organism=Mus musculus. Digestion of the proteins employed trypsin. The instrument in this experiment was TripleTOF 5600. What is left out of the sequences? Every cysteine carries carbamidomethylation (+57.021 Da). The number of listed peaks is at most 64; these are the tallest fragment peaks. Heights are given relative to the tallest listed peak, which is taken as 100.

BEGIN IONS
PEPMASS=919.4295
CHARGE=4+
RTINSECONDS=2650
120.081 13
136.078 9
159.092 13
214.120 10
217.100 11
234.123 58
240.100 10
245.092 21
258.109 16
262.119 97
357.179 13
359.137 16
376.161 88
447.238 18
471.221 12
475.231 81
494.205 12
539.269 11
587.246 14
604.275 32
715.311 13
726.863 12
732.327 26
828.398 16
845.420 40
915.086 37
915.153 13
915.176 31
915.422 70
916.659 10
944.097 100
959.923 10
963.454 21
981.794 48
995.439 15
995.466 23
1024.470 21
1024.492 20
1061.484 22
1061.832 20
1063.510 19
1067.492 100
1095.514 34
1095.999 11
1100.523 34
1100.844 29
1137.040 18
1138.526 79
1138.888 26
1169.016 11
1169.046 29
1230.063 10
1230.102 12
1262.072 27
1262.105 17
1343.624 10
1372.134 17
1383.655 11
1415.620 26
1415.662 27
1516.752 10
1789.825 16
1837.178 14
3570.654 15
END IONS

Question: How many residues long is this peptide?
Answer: The peptide is 31 residues long.

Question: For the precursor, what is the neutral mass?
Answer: First m/z − 1.00728, then × 4: 3673.689 Da.

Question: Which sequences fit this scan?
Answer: NFNVEQISGYWFSIAEASDEREKIEEHGSM[Oxidation]R
Est. probability: 98%

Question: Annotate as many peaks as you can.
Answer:
1789.83 → y_15
959.92 → y_16^2+
995.44 → y_17^2+
1095.51 → y_19^2+
1169.05 → y_20^2+
1262.07 → y_21^2+
1343.62 → y_22^2+
1372.13 → y_23^2+
915.09 → y_23^3+
1415.62 → y_24^2+
944.10 → y_24^3+
1024.47 → y_26^3+
1067.49 → y_27^3+
1100.52 → y_28^3+
1138.53 → y_29^3+
262.12 → b_2
376.16 → b_3
475.23 → b_4
604.28 → b_5
732.33 → b_6
845.42 → b_7
981.79 → b_25^3+
539.27 → y_5-64
963.45 → y_17-64^2+
1063.51 → y_19-64^2+
1137.04 → y_20-64^2+
245.09 → b_2-17
359.14 → b_3-17
587.25 → b_5-17
715.31 → b_6-17
828.40 → b_7-17
915.42 → b_8-17
234.12 → a_2
447.24 → a_4
915.18 → parent-17^4+
214.12 → NV internal
240.10 → EQ-18 internal
258.11 → EQ internal
357.18 → VEQ internal
471.22 → NVEQ internal
494.21 → SGYW internal
120.08 → immonium F
136.08 → immonium Y
159.09 → immonium W

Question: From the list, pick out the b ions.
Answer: b2, b3, b4, b5, b6, b7 and b25.

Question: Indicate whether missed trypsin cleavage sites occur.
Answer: After R21 and K23; 2 in total.

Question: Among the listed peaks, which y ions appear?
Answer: y15, y16, y17, y19, y20, y21, y22, y23, y24, y26, y27, y28 and y29.

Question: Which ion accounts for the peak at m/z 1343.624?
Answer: m/z 1343.624 is identified as y_22^2+, representing the last 22 residues (YWFSIAEASDEREKIEEHGSMR), charge 2+.